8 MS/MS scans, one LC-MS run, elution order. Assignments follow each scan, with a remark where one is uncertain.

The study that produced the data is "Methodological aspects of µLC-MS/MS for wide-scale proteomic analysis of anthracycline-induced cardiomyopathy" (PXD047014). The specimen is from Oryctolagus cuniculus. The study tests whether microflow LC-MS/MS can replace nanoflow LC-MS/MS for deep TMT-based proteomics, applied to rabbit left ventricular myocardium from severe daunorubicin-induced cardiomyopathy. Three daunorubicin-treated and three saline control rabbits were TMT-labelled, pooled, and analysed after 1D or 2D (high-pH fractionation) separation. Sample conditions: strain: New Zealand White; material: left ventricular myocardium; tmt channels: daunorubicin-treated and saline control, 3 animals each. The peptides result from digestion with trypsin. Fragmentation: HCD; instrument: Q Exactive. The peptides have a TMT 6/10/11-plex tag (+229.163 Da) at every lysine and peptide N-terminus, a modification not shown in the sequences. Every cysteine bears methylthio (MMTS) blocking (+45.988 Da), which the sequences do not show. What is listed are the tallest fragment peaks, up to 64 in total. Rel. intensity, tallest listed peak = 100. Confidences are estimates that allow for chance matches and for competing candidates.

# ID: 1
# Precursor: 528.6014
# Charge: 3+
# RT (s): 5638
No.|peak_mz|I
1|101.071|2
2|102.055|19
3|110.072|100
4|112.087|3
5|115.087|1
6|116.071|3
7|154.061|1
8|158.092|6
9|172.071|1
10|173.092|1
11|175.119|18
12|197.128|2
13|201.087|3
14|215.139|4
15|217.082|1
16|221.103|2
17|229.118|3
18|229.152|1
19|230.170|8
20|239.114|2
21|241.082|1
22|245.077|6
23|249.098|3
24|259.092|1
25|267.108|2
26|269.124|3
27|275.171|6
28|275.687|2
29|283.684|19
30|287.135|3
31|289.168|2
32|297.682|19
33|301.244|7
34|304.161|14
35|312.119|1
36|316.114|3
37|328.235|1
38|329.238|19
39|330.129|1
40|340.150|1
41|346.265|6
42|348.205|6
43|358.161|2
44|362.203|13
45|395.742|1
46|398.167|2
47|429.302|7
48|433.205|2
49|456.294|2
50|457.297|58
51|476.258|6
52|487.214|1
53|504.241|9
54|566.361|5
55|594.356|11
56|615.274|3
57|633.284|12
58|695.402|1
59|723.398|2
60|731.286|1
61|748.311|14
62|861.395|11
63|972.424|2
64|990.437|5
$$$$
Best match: VQHELDEAEER
Confidence: secure, 99%
Other candidates: n/a
Peak labels: imm(Q) (101.071), imm(E) (102.055), imm(H) (110.072), imm(R-NH3) (112.087), y1-NH3 (158.092), int. EA-CO (173.092), y1 (175.119), int. EA (201.087), int. DE-CO (217.082), int. LD (229.118), cleaved tag (230.170), int. HE-CO (239.114), int. EE-H2O (241.082), int. DE (245.077), int. HE-H2O (249.098), int. EE (259.092), int. HE (267.108), y2-NH3 (287.135), b3-NH3++ (289.168), b3++ (297.682), a1 (301.244), y2 (304.161), int. EAE-H2O (312.119), int. DEA (316.114), b1 (329.238), int. EAE (330.129), int. ELD-H2O (340.150), int. ELD (358.161), b4++ (362.203), a2 (429.302), y3 (433.205), b2 (457.297), b6++ (476.258), y4-NH3 (487.214), y4 (504.241), a3 (566.361), b3 (594.356), y5-H2O (615.274), y5 (633.284), a4 (695.402), b4 (723.398), y6-NH3 (731.286), y6 (748.311), y7 (861.395), y8-H2O (972.424), y8 (990.437)

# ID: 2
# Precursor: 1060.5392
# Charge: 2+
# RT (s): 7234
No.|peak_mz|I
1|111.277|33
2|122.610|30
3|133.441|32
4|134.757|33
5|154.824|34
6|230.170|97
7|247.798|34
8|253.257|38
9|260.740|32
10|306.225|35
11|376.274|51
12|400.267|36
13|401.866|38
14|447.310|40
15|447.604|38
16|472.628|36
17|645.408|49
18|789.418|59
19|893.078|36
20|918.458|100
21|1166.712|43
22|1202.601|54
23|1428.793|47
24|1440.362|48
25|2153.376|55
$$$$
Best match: TETVEEPAEEEEAAK
Confidence: probable, 90%
Other candidates: n/a
Peak labels: cleaved tag (230.170), y1 (376.274), y2 (447.310), b5 (789.418), b6 (918.458), y9 (1202.601)

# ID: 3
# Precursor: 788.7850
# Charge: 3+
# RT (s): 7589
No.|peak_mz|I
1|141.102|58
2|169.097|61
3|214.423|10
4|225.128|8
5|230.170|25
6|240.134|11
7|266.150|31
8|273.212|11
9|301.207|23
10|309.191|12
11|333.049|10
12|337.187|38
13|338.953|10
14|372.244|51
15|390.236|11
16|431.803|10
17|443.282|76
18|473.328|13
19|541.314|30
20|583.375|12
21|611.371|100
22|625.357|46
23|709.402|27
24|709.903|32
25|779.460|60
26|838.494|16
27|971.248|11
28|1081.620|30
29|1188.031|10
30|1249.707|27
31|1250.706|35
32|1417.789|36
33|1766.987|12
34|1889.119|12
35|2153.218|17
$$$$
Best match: AAAPAPAPAPAPAPEPERPK
Confidence: probable, 90%
Other candidates: n/a
Peak labels: int. AP-CO (141.102), int. AP (169.097), cleaved tag (230.170), int. AAP (240.134), int. PAP (266.150), a1 (273.212), b1 (301.207), int. APAP (337.187), b2 (372.244), b3 (443.282), y2 (473.328), y7++ (541.314), a5 (583.375), b5 (611.371), y9++ (625.357), y11++ (709.402), y11++ iso1 (709.903), b7 (779.460), y5-NH3 (838.494), y7 (1081.620), y9 (1249.707), y9 iso1 (1250.706), y11 (1417.789)

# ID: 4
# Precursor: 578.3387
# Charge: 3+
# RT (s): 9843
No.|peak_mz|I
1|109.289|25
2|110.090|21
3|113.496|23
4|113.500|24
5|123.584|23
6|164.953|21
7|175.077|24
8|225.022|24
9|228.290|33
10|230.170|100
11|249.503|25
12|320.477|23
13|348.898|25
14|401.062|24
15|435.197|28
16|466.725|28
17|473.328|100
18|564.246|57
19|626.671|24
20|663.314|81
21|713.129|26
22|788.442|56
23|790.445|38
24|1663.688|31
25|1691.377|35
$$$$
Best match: GCAGVITLNRPK
Confidence: favoured, 80%
Other candidates: n/a
Peak labels: cleaved tag (230.170), y2 (473.328), b4 (564.246), b5 (663.314)

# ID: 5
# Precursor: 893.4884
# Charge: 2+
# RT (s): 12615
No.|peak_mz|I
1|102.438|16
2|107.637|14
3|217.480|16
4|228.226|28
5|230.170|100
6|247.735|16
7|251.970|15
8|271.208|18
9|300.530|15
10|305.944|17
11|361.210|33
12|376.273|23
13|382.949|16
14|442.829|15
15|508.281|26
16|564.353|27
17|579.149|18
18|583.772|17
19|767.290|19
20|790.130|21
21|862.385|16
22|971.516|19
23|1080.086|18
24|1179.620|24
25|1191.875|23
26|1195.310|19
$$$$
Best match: MFVGGLSWDTSK
Confidence: favoured, 75%
Other candidates: n/a
Peak labels: cleaved tag (230.170), b1 (361.210), y1 (376.273), b2 (508.281), y3 (564.353), y9 (1179.620)

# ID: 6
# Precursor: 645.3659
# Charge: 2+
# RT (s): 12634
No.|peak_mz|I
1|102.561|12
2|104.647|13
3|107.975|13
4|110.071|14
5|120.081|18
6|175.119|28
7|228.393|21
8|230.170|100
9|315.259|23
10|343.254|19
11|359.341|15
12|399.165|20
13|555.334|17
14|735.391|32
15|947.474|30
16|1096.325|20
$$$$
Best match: IPDWFLNR
Confidence: uncertain, 55%
Other candidates: n/a
Peak labels: imm(F) (120.081), y1 (175.119), cleaved tag (230.170), a1 (315.259), b1 (343.254), int. PDW (399.165), b3 (555.334), y5 (735.391), y7 (947.474)

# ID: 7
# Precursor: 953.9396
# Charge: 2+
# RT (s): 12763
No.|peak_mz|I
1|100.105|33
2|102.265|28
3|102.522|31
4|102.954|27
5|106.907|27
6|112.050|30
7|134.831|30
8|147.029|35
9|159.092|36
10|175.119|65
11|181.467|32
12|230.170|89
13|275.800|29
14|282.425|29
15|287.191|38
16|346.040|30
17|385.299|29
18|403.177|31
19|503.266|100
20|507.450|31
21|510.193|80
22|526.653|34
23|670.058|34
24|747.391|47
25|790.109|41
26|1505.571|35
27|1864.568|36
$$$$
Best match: GTDIMYTGTLDCWR
Confidence: favoured, 80%
Other candidates: n/a
Peak labels: imm(W) (159.092), y1 (175.119), cleaved tag (230.170), b1 (287.191), b3 (503.266), y3 (510.193), b5 (747.391)

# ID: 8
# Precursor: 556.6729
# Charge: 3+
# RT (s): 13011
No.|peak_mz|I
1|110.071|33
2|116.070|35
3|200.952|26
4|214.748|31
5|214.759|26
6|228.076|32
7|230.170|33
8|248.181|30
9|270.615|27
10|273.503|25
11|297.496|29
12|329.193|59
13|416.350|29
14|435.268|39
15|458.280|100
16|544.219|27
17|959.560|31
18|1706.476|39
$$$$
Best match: IDILDSALLRPGR
Confidence: probable, 85%
Other candidates: n/a
Peak labels: cleaved tag (230.170), y3 (329.193), y8++ (435.268), b2 (458.280)